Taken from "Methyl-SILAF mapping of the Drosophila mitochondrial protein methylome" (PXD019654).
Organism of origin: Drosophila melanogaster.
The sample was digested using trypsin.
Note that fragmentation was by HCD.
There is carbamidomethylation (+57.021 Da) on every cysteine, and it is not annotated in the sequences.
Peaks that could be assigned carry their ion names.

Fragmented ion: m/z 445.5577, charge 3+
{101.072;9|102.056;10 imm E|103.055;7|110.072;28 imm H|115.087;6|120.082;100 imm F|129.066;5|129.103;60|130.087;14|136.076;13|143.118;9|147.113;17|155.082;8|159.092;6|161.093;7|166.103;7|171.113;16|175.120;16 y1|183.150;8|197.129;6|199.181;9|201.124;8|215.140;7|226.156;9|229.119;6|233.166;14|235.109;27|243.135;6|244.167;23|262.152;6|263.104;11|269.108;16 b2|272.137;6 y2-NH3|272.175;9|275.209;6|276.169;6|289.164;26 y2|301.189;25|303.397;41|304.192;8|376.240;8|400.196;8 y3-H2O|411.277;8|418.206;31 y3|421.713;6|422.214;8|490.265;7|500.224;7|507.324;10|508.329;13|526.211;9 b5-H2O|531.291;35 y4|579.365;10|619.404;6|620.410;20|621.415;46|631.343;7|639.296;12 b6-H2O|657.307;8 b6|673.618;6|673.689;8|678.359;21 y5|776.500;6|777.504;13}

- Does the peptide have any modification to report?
  No.

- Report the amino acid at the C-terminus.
  Arginine, written R.

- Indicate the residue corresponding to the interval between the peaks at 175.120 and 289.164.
  The step is 114.044; asparagine (N) has residue mass 114.043 and matches it.

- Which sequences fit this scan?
  - MHTSSLFLENR, high

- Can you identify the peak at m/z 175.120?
  The peak at m/z 175.120 comes from y1, that is, the last residue (R), charge 1+.

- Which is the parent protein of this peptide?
  GH08677p (nmd, Q9VL02), residues 355 to 365.

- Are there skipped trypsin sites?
  There are none.